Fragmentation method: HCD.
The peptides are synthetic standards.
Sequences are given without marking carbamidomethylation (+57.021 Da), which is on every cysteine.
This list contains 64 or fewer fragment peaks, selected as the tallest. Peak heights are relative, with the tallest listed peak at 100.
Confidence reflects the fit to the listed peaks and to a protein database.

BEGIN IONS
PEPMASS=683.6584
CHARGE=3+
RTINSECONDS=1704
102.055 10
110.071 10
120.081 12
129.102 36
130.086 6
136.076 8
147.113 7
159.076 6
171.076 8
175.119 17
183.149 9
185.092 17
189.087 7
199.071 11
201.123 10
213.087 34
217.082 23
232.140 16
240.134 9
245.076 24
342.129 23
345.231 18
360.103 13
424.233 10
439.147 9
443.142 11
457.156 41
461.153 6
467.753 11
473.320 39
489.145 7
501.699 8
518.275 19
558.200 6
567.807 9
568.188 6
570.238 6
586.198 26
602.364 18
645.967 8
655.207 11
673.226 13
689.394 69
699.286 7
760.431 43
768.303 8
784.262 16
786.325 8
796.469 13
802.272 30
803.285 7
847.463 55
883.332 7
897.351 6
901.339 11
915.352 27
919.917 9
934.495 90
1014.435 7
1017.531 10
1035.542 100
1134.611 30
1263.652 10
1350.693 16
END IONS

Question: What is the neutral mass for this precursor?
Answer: Multiplying (m/z − 1.00728) by 3 gives a neutral mass of 2047.953 Da.

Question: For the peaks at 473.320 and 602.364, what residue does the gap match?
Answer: The two peaks differ by 129.044; this matches glutamate (E), residue mass 129.043.

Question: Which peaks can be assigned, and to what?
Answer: 175.119 = y1, 232.140 = y2, 345.231 = y3, 473.320 = y4, 602.364 = y5, 689.394 = y6, 760.431 = y7, 847.463 = y8, 424.233 = y8²⁺, 934.495 = y9, 467.753 = y9²⁺, 1035.542 = y10, 518.275 = y10²⁺, 1134.611 = y11, 567.807 = y11²⁺, 1263.652 = y12, 1350.693 = y13, 919.917 = y17²⁺, 645.967 = y18³⁺, 570.238 = b5, 699.286 = b6, 786.325 = b7, 915.352 = b8, 1014.435 = b9, 1017.531 = y10-H2O, 768.303 = b7-H2O, 897.351 = b8-H2O, 183.149 = a2, 159.076 = SA internal, 171.076 = TS-H2O internal, 185.092 = PD-CO internal, 189.087 = TS internal, 199.071 = ES-H2O internal, 201.123 = VT internal, 213.087 = PD internal, 217.082 = ES internal, 245.076 = DE internal, 342.129 = PDE internal, 360.103 = DED internal, 457.156 = PDED internal, 461.153 = EDES internal, 489.145 = DEDE internal, 586.198 = PDEDE internal, 673.226 = PDEDES internal, 102.055 = Imm-E

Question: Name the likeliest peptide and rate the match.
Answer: IPDEDESEVTSSASEKLGR
Confidence: 0.99